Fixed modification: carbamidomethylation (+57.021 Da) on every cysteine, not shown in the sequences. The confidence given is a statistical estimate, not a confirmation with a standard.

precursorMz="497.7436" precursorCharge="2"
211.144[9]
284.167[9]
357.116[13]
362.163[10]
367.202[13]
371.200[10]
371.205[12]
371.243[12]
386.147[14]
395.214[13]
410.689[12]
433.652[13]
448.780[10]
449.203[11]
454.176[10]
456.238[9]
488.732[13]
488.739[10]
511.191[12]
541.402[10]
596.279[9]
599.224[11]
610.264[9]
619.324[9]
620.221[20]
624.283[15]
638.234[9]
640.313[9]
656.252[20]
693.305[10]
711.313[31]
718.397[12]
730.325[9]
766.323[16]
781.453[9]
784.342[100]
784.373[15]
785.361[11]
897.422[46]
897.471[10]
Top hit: PLY(ph)GISHK
P(correct): 99%
Modified residues: phosphorylation on Y3 | Elemental formula: C43H68N11O14P | Calculated monoisotopic mass: 993.4685 Da | Matched intensity: 46% | Backbone bonds with an ion: 6 of 7 | From protein: BEN domain-containing protein 3 (BEND3, Q5T5X7) | Organism: Homo sapiens | Order not shown by the fragments: H7-K8
Peak annotations: 211.144 b2, 284.167 y2, 371.205 y3, 454.176 b3, 488.739 prec-H2O++, 511.191 b4, 624.283 b5, 693.305 b6-H2O, 711.313 b6, 766.323 y6-H2O, 784.342 y6, 897.422 y7

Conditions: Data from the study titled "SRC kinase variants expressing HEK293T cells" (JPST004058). Origin (species): Homo sapiens. Experimental condition: strain: HEK293T; material: cell lysate; extract: TiO2 phosphopeptide enrichment. enzyme=trypsin.